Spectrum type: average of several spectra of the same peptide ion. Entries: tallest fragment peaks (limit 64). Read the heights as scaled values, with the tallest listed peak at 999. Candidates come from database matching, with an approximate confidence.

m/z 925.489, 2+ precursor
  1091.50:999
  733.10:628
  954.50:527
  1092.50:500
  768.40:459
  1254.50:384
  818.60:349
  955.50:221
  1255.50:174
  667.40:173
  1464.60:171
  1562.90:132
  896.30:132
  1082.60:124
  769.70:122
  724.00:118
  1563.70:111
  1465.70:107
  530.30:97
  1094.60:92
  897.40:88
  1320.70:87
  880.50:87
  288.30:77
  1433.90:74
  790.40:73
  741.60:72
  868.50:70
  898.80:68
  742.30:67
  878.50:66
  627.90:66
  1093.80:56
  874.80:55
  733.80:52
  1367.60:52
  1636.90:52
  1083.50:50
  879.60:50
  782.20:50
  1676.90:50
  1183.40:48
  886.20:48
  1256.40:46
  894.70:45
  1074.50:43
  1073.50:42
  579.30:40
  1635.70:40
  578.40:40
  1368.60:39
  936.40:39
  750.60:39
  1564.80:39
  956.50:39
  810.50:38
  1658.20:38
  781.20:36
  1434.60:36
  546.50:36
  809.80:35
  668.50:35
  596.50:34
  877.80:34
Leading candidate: TIGNPLYHWTHLELR
ID confidence: 99%
Other contenders: nothing close
Molecular formula: C86H128N24O22; Bonds covered: 11 of 14; Protein's organism: Escherichia coli
Interpreted peaks: 288.30 is y2, 530.30 is y4, 546.50 is y8++, 578.40 is b6-H2O, 579.30 is b6-NH3, 596.50 is b6, 627.90 is y9++, 667.40 is y5, 668.50 is y5 M+1, 724.00 is y11-H2O++, 733.10 is y11++, 742.30 is b7-NH3, 768.40 is y6, 818.60 is y13++, 868.50 is a8, 878.50 is b8-H2O, 896.30 is b8, 897.40 is b8 M+1, 936.40 is y7-H2O, 954.50 is y7, 955.50 is y7 M+1, 1073.50 is y8-H2O, 1074.50 is y8-NH3, 1082.60 is b9, 1083.50 is b9 M+1, 1091.50 is y8, 1092.50 is y8 M+1, 1183.40 is b10, 1254.50 is y9, 1255.50 is y9 M+1, 1320.70 is b11, 1367.60 is y10, 1368.60 is y10 M+1, 1433.90 is b12, 1464.60 is y11, 1465.70 is y11 M+1, 1562.90 is b13, 1635.70 is y13

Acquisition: The sample was sourced from Escherichia coli. MS/MS fragmentation: CID. Expect fragment mass errors of up to 0.5 m/z.